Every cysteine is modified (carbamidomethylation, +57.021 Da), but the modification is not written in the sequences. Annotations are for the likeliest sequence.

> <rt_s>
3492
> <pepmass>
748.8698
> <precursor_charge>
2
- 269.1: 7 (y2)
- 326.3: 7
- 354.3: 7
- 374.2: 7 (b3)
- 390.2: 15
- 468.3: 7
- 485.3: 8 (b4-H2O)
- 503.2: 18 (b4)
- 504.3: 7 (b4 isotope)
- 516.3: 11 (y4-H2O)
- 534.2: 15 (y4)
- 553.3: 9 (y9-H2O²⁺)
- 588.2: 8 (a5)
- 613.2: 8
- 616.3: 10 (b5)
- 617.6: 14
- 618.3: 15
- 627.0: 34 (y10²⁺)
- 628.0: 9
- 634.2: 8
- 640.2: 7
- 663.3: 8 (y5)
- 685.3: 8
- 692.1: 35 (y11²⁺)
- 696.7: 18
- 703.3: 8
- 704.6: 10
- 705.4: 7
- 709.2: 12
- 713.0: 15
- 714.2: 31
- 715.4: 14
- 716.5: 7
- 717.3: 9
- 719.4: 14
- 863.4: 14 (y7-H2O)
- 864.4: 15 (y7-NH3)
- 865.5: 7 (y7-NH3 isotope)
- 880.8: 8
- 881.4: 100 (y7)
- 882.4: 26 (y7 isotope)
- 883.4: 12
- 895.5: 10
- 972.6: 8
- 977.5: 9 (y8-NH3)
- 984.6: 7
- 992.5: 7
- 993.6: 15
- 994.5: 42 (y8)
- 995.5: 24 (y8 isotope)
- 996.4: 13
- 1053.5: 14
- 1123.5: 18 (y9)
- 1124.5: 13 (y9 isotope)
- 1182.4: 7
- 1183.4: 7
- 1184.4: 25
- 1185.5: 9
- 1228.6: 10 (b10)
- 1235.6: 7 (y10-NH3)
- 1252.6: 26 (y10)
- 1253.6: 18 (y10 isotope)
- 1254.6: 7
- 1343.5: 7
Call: LMEEIMSEK(+8)ENK(+8) (very strong, 98%)
PTMs: a heavy SILAC label on K9 and a heavy SILAC label on K12
Molecular formula: C49[13C]12H105N11[15N]4O23S2
Theoretical neutral mass: 1495.7233 Da
Mass error: +1.2 ppm
Explained intensity: 56%
Bonds covered: 8 of 11

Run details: Species: Homo sapiens. The sample: strain: RPE-1; material: cell lysate; extract: GFP nanotrap immunoprecipitation; silac channels: GFP (light), GFP-SNX3 (medium), GFP-SNX12 (heavy). Enzyme: trypsin. MS2 spectra: CID, acquired on LTQ Orbitrap Velos. Fragment masses are of low resolution, good to about 0.5 m/z.